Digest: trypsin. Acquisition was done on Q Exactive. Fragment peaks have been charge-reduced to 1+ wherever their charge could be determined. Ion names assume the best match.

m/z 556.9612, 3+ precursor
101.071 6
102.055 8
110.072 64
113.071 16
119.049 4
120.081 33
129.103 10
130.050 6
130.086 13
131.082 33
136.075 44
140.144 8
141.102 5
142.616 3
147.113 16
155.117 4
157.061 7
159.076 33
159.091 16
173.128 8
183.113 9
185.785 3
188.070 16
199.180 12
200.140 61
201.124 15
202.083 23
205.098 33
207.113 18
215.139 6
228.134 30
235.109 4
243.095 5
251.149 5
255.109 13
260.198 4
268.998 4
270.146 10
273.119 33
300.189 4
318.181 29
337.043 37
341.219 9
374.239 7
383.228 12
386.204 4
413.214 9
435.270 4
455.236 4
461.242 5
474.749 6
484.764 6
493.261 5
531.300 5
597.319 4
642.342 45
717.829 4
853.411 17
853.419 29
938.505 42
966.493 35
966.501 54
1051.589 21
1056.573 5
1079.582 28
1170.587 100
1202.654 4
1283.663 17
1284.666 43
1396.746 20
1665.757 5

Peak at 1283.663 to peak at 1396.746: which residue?
Measured gap 113.083 versus residue mass 113.084: a match to leucine or isoleucine (L/I).

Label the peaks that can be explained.
102.055 [immonium E] | 110.072 [immonium H] | 131.082 [a2] | 159.076 [b2] | 159.091 [immonium W] | 205.098 [y1] | 255.109 [b3-H2O] | 273.119 [b3] | 318.181 [y2] | 341.219 [internal NII] | 386.204 [b4] | 455.236 [y3] | 642.342 [y10 2+] | 1170.587 [y9] | 1283.663 [y10] | 1396.746 [y11]

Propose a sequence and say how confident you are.
ASNIISEIRETHLW, secure, 99%

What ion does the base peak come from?
m/z 1170.587 corresponds to y9, i.e. the last 9 residues (SEIRETHLW), charge 1+.